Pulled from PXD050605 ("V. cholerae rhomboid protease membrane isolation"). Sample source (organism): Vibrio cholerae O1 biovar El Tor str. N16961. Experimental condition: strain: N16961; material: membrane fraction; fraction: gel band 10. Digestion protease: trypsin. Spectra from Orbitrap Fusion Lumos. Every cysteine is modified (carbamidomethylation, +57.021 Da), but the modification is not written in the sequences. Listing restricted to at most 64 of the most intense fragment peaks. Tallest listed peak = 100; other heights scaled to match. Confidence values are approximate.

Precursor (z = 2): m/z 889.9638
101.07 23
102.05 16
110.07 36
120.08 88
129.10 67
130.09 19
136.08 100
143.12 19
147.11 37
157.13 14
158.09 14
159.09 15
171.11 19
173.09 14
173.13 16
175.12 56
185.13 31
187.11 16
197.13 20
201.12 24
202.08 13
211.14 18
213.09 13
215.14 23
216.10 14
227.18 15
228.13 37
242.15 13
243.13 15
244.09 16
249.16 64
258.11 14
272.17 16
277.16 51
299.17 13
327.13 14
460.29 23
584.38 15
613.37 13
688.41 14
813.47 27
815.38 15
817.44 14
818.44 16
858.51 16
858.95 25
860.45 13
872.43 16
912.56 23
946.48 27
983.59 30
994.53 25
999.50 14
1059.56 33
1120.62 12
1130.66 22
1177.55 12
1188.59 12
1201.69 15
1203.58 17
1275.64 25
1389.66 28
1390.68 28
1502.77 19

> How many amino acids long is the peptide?
A total of 15 residues.

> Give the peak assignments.
- 175.12: y1 +R
- 460.29: y4 +TAL
- 688.41: y6 +ID
- 817.44: y7 +E
- 946.48: y8 +E
- 1059.56: y9 +L
- 1188.59: y10 +E
- 1275.64: y11 +S
- 1389.66: y12 +N
- 1502.77: y13 +I
- 277.16: b2 +IY
- 158.09: y1-NH3
- 249.16: a2
- 102.05: imm E
- 136.08: imm Y

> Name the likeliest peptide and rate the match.
IYINSELEEIDTALR
Estimated probability: 0.99
Likely co-fragmented peptide: KTVAAIAAGDKEAATAAFAVVTPILDR, 3+, precursor 890.83. Ions: y5 613.37, y8 912.56, y9 983.59, y10 1130.66